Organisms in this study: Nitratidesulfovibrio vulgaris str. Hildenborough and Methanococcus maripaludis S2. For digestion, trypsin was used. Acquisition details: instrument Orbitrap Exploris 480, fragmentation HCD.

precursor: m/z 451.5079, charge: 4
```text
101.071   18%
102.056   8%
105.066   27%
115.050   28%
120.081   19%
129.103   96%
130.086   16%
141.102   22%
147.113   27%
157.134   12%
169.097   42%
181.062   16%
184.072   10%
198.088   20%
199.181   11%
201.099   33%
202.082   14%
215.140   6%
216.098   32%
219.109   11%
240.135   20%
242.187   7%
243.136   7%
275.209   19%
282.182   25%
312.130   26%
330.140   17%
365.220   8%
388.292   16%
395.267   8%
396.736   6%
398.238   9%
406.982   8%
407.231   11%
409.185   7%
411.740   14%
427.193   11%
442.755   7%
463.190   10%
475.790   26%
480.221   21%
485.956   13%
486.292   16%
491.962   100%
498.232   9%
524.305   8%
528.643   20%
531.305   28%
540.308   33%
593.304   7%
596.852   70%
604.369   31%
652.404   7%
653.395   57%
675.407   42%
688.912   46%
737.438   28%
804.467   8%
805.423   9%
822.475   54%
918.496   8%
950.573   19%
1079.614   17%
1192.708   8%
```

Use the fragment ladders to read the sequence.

Precursor at m/z 451.5079 and 4+, hence neutral mass 1802.002 Da.

y series (read from the C-terminus; start 19.018, water plus a proton):
y1 147.113: +128.095 = K
y2 275.209: +128.096 = K
y3 388.292: +113.083 = L/I
y5 604.369: +216.077 = maybe C + L/I, or D + T, or E + S; order not shown
y6 675.407: +71.038 = A
y7 822.475: +147.068 = F
y8 950.573: +128.098 = K
y9 1079.614: +129.041 = E
y10 1192.708: +113.094 = L/I
Last y ion to MH+: 610.30 = a stretch of undetermined residues

b ladder (N-terminus first), start = proton (1.007):
b(n) 115.050: +114.043 = possibly N, or G + G
b(n) 202.082: +87.032 = S
b(n) 330.140: +128.058 = Q
b(n) 427.193: +97.053 = P
b(n) 498.232: +71.039 = A

Across the two ladders, b 498.232 to the complement of y 1192.708: 113.08 = L/I

What the steps support is [114.043 Da]SQPALLEKFA[216.077 Da]LKK; they leave the rest open. Leu and Ile weigh the same, so both are written L.

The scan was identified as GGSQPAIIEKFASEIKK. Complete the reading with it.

The gap of 114.043 is GG, calculated 114.043.
The gap of 216.077 is SE, calculated 216.075.
Whole peptide: calculated 1801.994 Da, measured 1802.002.

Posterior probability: 99%
Fragment assignments:
ion	m/z
imm Q	101.071
imm E	102.056
b2+	115.050
imm F	120.081
y1-H2O+	129.103
y1-NH3+	130.086
internal PA-CO	141.102
y1+	147.113
internal PA	169.097
b3-H2O+	184.072
internal SQ-H2O	198.088
b3+	202.082
internal IE-CO	215.140
internal SQ	216.098
internal IK	242.187
internal IE	243.136
y2+	275.209
internal PAI	282.182
b4-H2O+	312.130
b4+	330.140
y3+	388.292
internal PAII	395.267
y10+++	398.238
b5-H2O+	409.185
y7++	411.740
b5+	427.193
y8++	475.790
b6-H2O+	480.221
y13+++	491.962
b6+	498.232
internal PAIIE	524.305
y9-H2O++	531.305
y9++	540.308
b7-H2O+	593.304
y10++	596.852
y5+	604.369
internal PAIIEK	652.404
y11++	653.395
y6+	675.407
y12++	688.912
y13++	737.438
y7-H2O+	804.467
y7+	822.475
y8+	950.573
y9+	1079.614
y10+	1192.708